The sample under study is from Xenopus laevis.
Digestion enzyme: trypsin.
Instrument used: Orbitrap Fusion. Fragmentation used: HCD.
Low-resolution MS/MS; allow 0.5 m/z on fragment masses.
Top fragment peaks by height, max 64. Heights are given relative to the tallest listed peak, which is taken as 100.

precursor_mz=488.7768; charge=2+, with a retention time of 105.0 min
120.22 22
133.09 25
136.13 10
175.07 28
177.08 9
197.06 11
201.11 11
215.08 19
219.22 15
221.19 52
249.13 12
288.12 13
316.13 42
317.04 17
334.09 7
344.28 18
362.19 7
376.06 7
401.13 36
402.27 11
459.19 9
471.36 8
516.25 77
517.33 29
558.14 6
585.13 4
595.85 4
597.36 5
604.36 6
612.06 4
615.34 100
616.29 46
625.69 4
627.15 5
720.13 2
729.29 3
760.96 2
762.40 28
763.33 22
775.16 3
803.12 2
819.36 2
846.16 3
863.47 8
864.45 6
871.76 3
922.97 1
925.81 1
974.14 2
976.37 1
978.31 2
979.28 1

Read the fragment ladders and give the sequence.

With a charge of 2+, the precursor at m/z 488.7768 amounts to 975.539 Da as a neutral molecule.

Reading the y ions from the C-terminus, with water plus a proton (19.018) as the start:
y1 175.07: +156.05 = R
y2 288.12: +113.05 = L/I
y3 401.13: +113.01 = L/I
y4 516.25: +115.12 = D
y5 615.34: +99.09 = V
y6 762.40: +147.06 = F
y7 863.47: +101.07 = T
From the final y ion to the whole peptide (MH+): 113.08 = perhaps L/I

Start at 1.007 (a proton) and follow the b series from the N-terminus:
b2 215.08: +214.07 = tentatively D + V, or L/I + T, order unknown
b3 362.19: +147.11 = F

The steps fix {113.08}TFVDLLR, where a mass stands for residues that they leave open. I and L are not distinguished.

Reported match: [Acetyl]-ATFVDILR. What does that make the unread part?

[Acetyl]-A weighs 113.048, for the gap of 113.08.
Peptide mass: 975.539 Da (calculated).

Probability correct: 99%
Peak annotations:
imm F: 120.22
y1: 175.07
b2-H2O: 197.06
b2: 215.08
y2: 288.12
a3: 334.09
b3: 362.19
y3: 401.13
y3 iso1: 402.27
y4: 516.25
y4 iso1: 517.33
b5-H2O: 558.14
y5-H2O: 597.36
y5: 615.34
y5 iso1: 616.29
y6: 762.40
y7: 863.47